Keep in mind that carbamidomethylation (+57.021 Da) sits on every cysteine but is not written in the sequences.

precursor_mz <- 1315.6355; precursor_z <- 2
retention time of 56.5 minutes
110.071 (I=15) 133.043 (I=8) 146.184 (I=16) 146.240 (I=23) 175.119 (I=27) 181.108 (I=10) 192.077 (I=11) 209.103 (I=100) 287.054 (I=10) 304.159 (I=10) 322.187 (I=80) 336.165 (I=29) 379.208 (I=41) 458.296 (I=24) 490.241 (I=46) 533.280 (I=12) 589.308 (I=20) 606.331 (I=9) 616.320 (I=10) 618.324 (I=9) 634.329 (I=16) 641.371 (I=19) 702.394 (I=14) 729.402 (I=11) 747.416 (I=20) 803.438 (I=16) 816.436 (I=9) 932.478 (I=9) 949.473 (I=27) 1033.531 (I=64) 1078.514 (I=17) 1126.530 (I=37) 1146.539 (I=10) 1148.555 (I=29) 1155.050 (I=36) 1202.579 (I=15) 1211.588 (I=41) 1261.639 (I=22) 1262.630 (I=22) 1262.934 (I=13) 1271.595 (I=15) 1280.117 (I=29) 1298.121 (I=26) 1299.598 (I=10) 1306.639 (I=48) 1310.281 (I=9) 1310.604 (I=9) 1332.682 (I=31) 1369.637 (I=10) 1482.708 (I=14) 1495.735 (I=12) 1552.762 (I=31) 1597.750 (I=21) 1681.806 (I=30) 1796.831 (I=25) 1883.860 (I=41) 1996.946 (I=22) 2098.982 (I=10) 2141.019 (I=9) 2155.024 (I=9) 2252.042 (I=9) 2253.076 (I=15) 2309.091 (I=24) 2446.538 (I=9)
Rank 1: AHLGPGTLSDEGYALDTETLVWER (almost certain)
Elemental formula: C116H176N30O40
Bonds covered: 23 of 23
Observed mass: 2629.256 Da
Assigned peaks:
175.119 y1+
304.159 y2+
490.241 y3+
589.308 y4+
702.394 y5+
803.438 y6+
932.478 y7+
1033.531 y8+
1148.555 y9+
1261.639 y10+
1332.682 y11+
1495.735 y12+
1552.762 y13+
1681.806 y14+
1796.831 y15+
1883.860 y16+
1996.946 y17+
2155.024 y19+
2252.042 y20+
1126.530 y20++
2309.091 y21+
1155.050 y21++
1211.588 y22++
1280.117 y23++
209.103 b2+
322.187 b3+
379.208 b4+
533.280 b6+
634.329 b7+
747.416 b8+
949.473 b10+
1078.514 b11+
1369.637 b14+
1482.708 b15+
1597.750 b16+
2141.019 b21+
1146.539 y21-NH3++
1202.579 y22-H2O++
1271.595 y23-NH3++
616.320 b7-H2O+
729.402 b8-H2O+
816.436 b9-H2O+
181.108 a2+
606.331 a7+
1306.639 parent-H2O++
110.071 imm H

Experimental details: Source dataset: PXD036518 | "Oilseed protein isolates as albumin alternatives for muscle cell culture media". Experimental condition: organism: Brassica napus; material: rapeseed protein isolate; extract: alkaline extraction, acid precipitation, soluble at pH 7.2, ultrafiltration 3 kDa. Protease: trypsin. Fragmentation was carried out by HCD, with Orbitrap Exploris 480 as the instrument.